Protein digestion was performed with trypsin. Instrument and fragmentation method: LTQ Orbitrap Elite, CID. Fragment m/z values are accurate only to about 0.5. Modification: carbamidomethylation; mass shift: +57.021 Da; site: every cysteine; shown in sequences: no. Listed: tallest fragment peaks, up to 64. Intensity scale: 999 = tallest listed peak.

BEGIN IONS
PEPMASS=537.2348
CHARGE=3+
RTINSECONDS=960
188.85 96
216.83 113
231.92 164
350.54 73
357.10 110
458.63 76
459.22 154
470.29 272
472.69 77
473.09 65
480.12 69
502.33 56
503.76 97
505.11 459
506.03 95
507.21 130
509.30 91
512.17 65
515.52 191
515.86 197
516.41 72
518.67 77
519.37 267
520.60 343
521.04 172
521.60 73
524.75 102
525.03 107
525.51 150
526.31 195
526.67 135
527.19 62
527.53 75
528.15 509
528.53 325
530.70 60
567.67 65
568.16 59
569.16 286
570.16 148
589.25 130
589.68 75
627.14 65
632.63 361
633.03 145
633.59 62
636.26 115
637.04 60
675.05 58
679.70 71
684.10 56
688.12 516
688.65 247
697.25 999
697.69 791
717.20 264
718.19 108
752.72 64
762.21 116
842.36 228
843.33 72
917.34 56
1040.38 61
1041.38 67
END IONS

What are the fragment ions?
1040.38,y(9)
520.60,y(9)++
589.25,y(10)++
632.63,y(11)++
697.25,y(12)++
762.21,y(13)++
567.67,b(10)++
684.10,b(12)++

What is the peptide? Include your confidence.
1. SEESHPNESHMTPK (0.99)

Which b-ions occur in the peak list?
b10 and b12.

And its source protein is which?
Probable potassium transport system protein Kup (kup, A0A7Y2RAM5, Rhizobium laguerreae), residues 2 to 15.

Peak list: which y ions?
y9, y10, y11, y12 and y13.

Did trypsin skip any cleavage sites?
Zero.